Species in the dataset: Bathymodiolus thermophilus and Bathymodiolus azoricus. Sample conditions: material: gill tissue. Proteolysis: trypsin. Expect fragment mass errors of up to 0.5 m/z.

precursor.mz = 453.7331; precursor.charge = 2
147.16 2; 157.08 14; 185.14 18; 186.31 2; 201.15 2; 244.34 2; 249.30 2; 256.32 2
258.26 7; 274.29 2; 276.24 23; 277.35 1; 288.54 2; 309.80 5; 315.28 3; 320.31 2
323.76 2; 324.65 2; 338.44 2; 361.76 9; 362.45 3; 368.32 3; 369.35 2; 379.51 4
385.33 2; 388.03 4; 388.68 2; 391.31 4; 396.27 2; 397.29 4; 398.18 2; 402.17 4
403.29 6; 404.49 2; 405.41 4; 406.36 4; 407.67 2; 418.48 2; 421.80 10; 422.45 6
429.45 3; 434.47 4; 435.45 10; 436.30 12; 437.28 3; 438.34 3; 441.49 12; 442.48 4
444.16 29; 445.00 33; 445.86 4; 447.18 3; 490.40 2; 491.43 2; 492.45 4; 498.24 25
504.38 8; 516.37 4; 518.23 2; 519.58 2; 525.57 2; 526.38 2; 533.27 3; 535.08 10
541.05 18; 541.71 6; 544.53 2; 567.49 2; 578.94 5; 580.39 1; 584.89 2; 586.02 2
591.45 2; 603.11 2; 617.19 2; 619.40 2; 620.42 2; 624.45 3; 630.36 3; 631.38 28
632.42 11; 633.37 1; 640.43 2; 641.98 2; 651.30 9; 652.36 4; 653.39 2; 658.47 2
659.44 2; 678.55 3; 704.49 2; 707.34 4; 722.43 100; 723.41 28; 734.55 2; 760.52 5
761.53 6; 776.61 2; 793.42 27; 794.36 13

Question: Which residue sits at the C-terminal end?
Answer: Residue: lysine (K).

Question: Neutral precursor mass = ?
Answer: It comes to 905.452 Da, via (m/z − 1.00728) × 2.

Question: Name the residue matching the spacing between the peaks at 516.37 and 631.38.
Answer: Peak-to-peak difference 115.01; matches aspartate (D), residue mass 115.03.

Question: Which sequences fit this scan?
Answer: IAAM[Oxidation]LDEK (prob. 0.99)

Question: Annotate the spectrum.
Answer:
147.16 y1
157.08 a2
185.14 b2
256.32 b3
276.24 y2
361.76 y6 2+
391.31 y3
403.29 b4
445.00 p-H2O 2+
504.38 y4
516.37 b5
631.38 b6
632.42 b6 isotope
651.30 y5
652.36 y5 isotope
722.43 y6
723.41 y6 isotope
760.52 b7
793.42 y7
794.36 y7 isotope

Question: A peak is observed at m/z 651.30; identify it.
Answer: The identity of the m/z 651.30 peak is y5: the last 5 residues (MLDEK), charge 1+.

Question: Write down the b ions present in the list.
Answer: b2, b3, b4, b5, b6 and b7.